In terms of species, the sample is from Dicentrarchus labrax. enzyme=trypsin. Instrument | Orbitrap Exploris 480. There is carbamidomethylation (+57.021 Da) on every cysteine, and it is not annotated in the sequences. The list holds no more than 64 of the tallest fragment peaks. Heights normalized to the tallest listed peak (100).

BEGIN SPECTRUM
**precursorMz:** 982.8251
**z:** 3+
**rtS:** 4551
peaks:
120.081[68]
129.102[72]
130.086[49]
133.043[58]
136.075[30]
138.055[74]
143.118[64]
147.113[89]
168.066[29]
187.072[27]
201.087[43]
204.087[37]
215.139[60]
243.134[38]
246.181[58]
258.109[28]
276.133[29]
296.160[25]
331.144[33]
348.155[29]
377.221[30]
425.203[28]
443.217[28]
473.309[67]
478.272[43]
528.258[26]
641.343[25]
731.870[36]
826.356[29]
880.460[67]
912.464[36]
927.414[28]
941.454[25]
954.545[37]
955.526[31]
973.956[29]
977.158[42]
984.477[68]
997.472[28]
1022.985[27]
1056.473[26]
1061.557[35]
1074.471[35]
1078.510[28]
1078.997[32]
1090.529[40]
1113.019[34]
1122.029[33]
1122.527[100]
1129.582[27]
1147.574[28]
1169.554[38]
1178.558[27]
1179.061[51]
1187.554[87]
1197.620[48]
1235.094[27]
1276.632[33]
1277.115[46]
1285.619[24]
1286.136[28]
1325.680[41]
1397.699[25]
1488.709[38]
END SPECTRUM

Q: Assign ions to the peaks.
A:
y1 +K: 147.113
y2 +V: 246.181
y3 +M: 377.221
y4 +T: 478.272
y8: 954.545
y10 +NE: 1197.620
y11 +Q: 1325.680
y12(2+) +H: 731.870
y15(2+) +PLS: 880.460
y19(2+): 1129.582
b3 +GIC: 331.144
b7: 826.356
b8 +T: 927.414
b9 +F: 1074.471
b10 +L: 1187.554
b12 +PL: 1397.699
b18(2+): 1078.510
b19(2+) +S: 1122.029
b20(2+) +I: 1178.558
b21(2+) +L: 1235.094
b22(2+) +T: 1285.619
y1-18: 129.102
y1-17: 130.086
b9-18: 1056.473
b10-18: 1169.554
b19-18(2+): 1113.019
b22-18(2+): 1276.632
b22-17(2+): 1277.115
a2: 143.118
precursor-17(3+): 977.158
internal LT: 215.139
internal EQ: 258.109
Imm-F: 120.081
Imm-C(cam): 133.043
Imm-Y: 136.075
b20(2+) iso1: 1179.061

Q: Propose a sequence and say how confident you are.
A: GICTEQHTFLPLSHQNEYSILTMVK, probability 99%

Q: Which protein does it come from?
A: Vitellogenin domain-containing protein (pum2, A0A8C4GTF6), residues 236 to 260.